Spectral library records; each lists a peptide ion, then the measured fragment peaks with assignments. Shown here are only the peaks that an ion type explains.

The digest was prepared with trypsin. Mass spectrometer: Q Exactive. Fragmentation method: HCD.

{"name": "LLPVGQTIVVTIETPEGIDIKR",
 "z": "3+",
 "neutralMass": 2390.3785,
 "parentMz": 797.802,
 "productMz": [175.119,199.180,227.175,254.149,382.208,416.298,464.266,483.256,514.790,531.324,596.340,701.430,830.471,927.525,1028.573,1139.608,1157.618,1270.699,1371.745,1470.814,1471.820],
 "abundance": [300,638,274,188,389,284,628,122,188,126,285,316,124,999,370,126,366,152,215,147,169],
 "ion": ["y1+","a2+","b2+","PVG internal","PVGQ internal","y3+","y8++","PVGQT internal","y9++","y4+","PVGQTI internal","y6+","y7+","y8+","y9+","y10-H2O+","y10+","y11+","y12+","y13+","y13+ isotope"]}
Confidence in the match: near certain

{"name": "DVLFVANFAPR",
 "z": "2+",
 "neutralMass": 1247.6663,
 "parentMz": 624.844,
 "productMz": [87.056,88.040,112.087,120.081,143.118,158.092,169.097,171.113,175.119,185.165,187.108,213.160,215.102,219.149,233.165,247.144,255.145,261.159,262.118,272.171,285.155,326.183,328.186,333.155,343.208,475.255,490.277,604.319,675.356,774.424,921.493,1034.578],
 "abundance": [53,40,45,763,109,51,70,81,196,50,933,45,999,111,248,59,215,197,40,288,38,41,447,73,125,78,111,197,592,570,460,100],
 "ion": ["imm N","a1+","imm R-NH3","imm F","VA-CO internal","y1-NH3+","AP internal","VA internal","y1+","VL-CO internal","a2+","VL internal","b2+","FV-CO internal","LF-CO internal","FV internal","y2-NH3+","LF internal","NF internal","y2+","VAN internal","y3-NH3+","b3+","ANF internal","y3+","b4+","y4+","y5+","y6+","y7+","y8+","y9+"]}
Confidence in the match: near certain

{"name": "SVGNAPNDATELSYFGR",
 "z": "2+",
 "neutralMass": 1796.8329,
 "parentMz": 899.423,
 "productMz": [136.076,158.092,159.113,169.097,172.072,175.119,186.087,187.108,201.123,212.103,226.119,232.140,243.108,244.129,271.140,327.130,341.145,358.172,362.182,379.209,398.167,401.215,411.199,412.181,429.209,542.272,629.304,676.316,685.321,742.388,871.429,972.477,1043.515,1158.541,1272.587,1351.621,1352.623,1369.638,1440.677,1611.744],
 "abundance": [115,54,435,35,202,109,51,216,43,138,56,136,186,74,46,231,67,79,53,152,155,50,115,125,242,123,360,55,235,258,177,256,266,121,115,41,56,999,92,48],
 "ion": ["imm Y","y1-NH3+","a2+","b2-H2O+","GN internal","y1+","NA internal","b2+","LS internal","PN internal","b3-H2O+","y2+","GNA internal","b3+","VGN internal","PND internal","b4-NH3+","b4+","y3-NH3+","y3+","APND internal","a5+","b5-H2O+","b5-NH3+","b5+","y4+","y5+","y12-H2O++","y12++","y6+","y7+","y8+","y9+","y10+","y11+","y12-H2O+","y12-NH3+","y12+","y13+","y15+"]}
Confidence in the match: near certain

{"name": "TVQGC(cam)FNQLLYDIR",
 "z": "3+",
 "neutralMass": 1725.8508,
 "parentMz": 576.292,
 "productMz": [120.081,133.043,136.076,158.092,173.128,175.119,183.113,186.087,201.123,218.059,228.134,229.118,243.109,262.118,271.176,288.203,329.181,346.118,386.202,392.181,403.229,546.234,566.292,679.376,792.460,935.404],
 "abundance": [336,52,166,56,508,278,31,53,225,38,32,62,37,56,59,999,52,41,40,37,131,49,258,420,146,32],
 "ion": ["imm F","imm C(cam)","imm Y","y1-NH3+","a2+","y1+","b2-H2O+","QG internal","b2+","GC(cam) internal","VQ internal","DI internal","NQ internal","FN internal","y2-NH3+","y2+","b3+","QGC(cam) internal","b4+","LYD internal","y3+","b5+","y4+","y5+","y6+","b8+"]}
Confidence in the match: near certain